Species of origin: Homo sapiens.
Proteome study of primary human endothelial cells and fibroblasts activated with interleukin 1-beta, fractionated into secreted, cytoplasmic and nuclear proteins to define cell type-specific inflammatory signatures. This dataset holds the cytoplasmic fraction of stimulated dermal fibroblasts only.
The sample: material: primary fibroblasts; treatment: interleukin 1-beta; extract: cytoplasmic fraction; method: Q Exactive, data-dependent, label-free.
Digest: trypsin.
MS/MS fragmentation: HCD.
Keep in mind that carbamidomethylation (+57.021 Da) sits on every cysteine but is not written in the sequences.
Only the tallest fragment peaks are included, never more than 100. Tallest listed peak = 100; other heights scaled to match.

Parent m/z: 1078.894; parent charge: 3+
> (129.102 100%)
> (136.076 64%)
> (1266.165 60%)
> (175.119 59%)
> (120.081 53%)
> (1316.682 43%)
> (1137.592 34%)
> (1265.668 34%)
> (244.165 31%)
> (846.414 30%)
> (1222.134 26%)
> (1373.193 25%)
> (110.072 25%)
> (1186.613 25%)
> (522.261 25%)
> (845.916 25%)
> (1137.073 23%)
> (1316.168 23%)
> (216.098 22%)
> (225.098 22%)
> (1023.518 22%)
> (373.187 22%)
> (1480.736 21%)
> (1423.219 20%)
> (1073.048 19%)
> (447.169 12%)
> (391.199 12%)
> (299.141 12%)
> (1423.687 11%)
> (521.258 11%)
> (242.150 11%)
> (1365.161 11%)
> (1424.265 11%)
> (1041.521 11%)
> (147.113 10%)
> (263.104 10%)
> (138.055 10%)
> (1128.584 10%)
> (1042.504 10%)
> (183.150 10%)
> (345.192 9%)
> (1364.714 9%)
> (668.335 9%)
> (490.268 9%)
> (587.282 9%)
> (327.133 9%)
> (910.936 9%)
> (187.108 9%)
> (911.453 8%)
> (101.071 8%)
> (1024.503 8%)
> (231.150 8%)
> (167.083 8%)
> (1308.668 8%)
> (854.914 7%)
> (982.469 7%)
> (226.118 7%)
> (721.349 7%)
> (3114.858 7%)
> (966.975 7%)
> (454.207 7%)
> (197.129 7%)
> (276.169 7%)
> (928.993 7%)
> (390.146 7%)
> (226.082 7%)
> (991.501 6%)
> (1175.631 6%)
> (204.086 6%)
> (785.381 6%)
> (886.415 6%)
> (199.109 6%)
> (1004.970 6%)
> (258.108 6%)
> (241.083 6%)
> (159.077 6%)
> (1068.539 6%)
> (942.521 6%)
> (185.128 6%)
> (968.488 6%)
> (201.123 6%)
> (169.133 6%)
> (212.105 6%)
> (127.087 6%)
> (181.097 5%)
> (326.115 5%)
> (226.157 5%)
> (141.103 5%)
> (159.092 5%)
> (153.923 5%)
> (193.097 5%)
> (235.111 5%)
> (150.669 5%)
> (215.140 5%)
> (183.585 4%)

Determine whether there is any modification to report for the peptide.
No modification to report.

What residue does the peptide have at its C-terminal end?
R = arginine.

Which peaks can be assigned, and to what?
175.119 y1 +R, 522.261 y4 +FAE, 1041.521 y8, 521.258 y8^2+, 845.916 y14^2+, 966.975 y16^2+ +IE, 1023.518 y17^2+ +L, 1073.048 y18^2+ +V, 1137.073 y19^2+ +Q, 1186.613 y20^2+ +V, 1222.134 y21^2+ +A, 1265.668 y22^2+ +S, 1316.168 y23^2+ +T, 1373.193 y24^2+ +N, 276.169 b2 +KF, 391.199 b3 +D, 490.268 b4 +V, 1175.631 b21^2+, 1024.503 y8-NH3, 1423.687 y12-NH3, 1128.584 y19-NH3^2+, 1364.714 y24-NH3^2+, 373.187 b3-H2O, 587.282 b5-NH3, 846.414 b8-NH3, 159.077 internal SA, 216.098 internal NT, 263.104 internal FD, 101.071 imm. Q, 110.072 imm. H, 120.081 imm. F, 136.076 imm. Y, 1266.165 y22^2+ iso1

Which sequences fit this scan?
KFDVNTSAVQVLIEHIGNLDRAYEFAER
Confidence: very high, 99%
Other contenders: none close

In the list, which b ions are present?
b2, b3, b4 and b21.

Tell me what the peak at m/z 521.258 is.
The peak at m/z 521.258 is assigned to y8^2+, which represents the last 8 residues (RAYEFAER), charge 2+.